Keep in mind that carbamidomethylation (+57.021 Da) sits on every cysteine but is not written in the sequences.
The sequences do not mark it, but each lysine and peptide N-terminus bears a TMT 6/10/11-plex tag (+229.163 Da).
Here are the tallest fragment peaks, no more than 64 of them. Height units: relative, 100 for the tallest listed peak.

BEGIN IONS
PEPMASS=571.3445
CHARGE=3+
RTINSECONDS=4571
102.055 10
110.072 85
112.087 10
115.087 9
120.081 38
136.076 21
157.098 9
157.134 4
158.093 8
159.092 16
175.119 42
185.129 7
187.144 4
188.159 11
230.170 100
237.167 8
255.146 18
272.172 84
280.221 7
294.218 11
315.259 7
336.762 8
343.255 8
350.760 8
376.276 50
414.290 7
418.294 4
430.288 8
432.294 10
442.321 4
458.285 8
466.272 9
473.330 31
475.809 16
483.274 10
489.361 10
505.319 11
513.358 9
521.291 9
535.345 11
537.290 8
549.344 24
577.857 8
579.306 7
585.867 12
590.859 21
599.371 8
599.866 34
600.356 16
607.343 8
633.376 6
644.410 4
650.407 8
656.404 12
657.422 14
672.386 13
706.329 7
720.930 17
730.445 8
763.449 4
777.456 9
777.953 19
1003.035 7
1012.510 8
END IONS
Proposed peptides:
  KIYSFTLEPR (0.99)
Modifications: only the fixed ones; Chemical formula: C75[13C]8H132N16[15N]2O20; Matched intensity: 48%; Bond coverage: 9 of 9; Precursor neutral mass: 1711.012 Da
Peaks accounted for:
imm. E: 102.055
imm. R-NH3: 112.087
imm. F: 120.081
imm. Y: 136.076
y1-NH3: 158.093
y1: 175.119
intact tag: 230.170
y2-NH3: 255.146
y2: 272.172
b1++: 294.218
b2++: 350.760
b3++: 432.294
b4++: 475.809
b5++: 549.344
b6-H2O++: 590.859
b6++: 599.866
b7++: 656.404
b8++: 720.930
y8: 1012.510

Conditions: Sample species: Mus musculus. FACS-sorted Lin- Sca1- Kit+ cells; RIPA lysis, methanol-chloroform precipitation, TCEP/iodoacetamide, trypsin; TMT 6-plex labelling, offline C18 reversed-phase fractionation into 10 pools; nanoLC C18, Q Exactive Plus, top-20 DDA HCD. Conditions of this sample: material: bone marrow myeloid progenitor cells (Lineage- Sca1- Kit+); genotypes mixed: control (Elp3 floxed) and Elp3-deficient (Elp3 floxed vav-iCre), 3 each. Enzyme used for proteolysis: trypsin.